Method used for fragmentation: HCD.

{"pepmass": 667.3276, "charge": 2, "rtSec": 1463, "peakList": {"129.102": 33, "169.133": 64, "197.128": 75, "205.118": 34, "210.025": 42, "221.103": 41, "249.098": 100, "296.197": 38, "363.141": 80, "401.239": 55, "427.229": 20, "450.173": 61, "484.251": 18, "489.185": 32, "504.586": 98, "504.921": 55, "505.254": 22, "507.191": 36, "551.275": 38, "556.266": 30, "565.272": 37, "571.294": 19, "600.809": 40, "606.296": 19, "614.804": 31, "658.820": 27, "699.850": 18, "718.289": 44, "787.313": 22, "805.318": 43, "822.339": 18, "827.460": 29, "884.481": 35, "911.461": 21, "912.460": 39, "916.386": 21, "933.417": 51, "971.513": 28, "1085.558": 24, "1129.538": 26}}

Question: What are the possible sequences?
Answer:
#1 [-17.0265]-QHNSGPNSKPVVS	0.99

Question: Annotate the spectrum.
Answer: {"internal PV-CO": 169.133, "internal PV": 197.128, "y2+": 205.118, "a2+": 221.103, "b2+": 249.098, "internal PVV": 296.197, "b3+": 363.141, "y4+": 401.239, "internal PNSK": 427.229, "b4+": 450.173, "b5-H2O+": 489.185, "b5+": 507.191, "b11-H2O++": 556.266, "b11++": 565.272, "b12-NH3++": 606.296, "b12++": 614.804, "precursor-NH3++": 658.820, "b7+": 718.289, "b8-H2O+": 787.313, "b8+": 805.318, "y8+": 827.460, "y9+": 884.481, "b9-NH3+": 916.386, "b9+": 933.417, "y10+": 971.513, "y11+": 1085.558, "b11+": 1129.538}

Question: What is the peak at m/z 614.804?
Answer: m/z 614.804 is identified as b12++, representing the first 12 residues (QHNSGPNSKPVV), charge 2+.

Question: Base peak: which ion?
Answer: m/z 249.098 corresponds to b2+, i.e. the first 2 residues (QH), charge 1+.

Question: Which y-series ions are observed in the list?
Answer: y2, y4, y8, y9, y10 and y11.